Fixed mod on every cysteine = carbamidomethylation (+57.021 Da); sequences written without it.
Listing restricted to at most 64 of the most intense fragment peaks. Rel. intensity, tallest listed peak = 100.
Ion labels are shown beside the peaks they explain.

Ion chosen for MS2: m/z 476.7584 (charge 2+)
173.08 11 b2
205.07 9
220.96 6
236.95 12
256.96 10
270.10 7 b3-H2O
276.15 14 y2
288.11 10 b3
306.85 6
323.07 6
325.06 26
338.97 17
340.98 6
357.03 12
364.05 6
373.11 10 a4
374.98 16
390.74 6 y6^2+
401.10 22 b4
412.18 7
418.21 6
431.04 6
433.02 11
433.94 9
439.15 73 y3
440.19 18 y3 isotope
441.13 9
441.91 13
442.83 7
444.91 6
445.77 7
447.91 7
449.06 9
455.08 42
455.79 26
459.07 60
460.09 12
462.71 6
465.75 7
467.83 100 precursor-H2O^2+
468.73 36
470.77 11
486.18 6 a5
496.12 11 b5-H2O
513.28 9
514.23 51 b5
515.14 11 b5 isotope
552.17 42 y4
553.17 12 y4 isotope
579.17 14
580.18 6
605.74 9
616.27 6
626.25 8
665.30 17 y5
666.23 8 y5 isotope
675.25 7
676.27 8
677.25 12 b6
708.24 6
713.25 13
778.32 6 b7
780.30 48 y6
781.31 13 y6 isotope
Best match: ATN(deam)LLYTR
Est. probability: 0.99
Molecular formula: C42H69N11O14; Calculated monoisotopic mass: 951.5025 Da; Mass error: -0.3 ppm; Share of listed intensity explained: 50%; Cleavages seen: 6 of 7; Protein match: DNA protection during starvation protein (dps, P0ABT3); Organism: Escherichia coli

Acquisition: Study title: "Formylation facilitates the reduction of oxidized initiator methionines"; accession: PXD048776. Taxonomy: Escherichia coli. Sample details: method: C18 nanoLC, Orbitrap Fusion Lumos, positive mode, DDA CID. Digestion of the proteins employed trypsin. MS/MS fragmentation: CID. The fragment scans are low resolution (about ±0.5 m/z).